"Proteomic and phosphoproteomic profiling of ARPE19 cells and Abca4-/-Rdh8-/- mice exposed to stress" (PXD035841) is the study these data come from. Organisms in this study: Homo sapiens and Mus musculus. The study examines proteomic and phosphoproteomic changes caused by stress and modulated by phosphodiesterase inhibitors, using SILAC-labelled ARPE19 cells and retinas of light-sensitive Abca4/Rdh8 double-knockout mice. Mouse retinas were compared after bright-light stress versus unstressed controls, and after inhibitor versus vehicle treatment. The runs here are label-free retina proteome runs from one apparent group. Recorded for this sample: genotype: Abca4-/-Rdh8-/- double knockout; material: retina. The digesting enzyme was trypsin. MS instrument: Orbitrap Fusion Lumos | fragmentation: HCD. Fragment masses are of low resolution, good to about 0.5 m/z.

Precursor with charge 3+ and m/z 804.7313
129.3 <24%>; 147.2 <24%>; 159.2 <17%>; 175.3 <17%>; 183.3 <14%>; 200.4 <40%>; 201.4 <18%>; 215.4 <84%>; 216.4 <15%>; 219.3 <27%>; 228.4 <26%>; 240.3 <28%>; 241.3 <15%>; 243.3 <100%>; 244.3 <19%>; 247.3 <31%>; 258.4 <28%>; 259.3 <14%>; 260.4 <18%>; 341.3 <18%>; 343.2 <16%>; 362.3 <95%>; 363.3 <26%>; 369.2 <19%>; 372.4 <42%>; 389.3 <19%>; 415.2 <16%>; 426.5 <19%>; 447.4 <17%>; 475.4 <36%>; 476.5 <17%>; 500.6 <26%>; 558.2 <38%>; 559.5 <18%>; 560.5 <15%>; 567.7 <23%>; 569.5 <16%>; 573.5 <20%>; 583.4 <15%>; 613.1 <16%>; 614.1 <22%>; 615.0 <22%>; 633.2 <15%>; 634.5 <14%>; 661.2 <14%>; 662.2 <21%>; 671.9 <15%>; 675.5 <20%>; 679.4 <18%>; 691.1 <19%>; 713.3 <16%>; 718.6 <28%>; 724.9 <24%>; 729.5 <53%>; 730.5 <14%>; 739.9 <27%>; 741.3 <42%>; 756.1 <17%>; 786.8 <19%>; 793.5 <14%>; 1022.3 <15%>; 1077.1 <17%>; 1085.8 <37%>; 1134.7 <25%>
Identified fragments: {"129.3": "y1-H2O", "147.2": "y1", "215.4": "a2", "243.3": "b2", "260.4": "y2", "372.4": "b3", "475.4": "y4", "558.2": "y9²⁺", "729.5": "y12²⁺", "1085.8": "y18²⁺"}
Likeliest peptide: LEEQLNDLTELHQNEMTNLK 0.99
Molecular formula: C101H166N28O38S | Monoisotopic mass: 2411.1639 Da | Mass error: +3.4 ppm | Explained intensity: 28% | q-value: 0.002 | Order not fixed by the main ion series: L1-E2, Q4-L8, T9-L11, H12-M16, T17-N18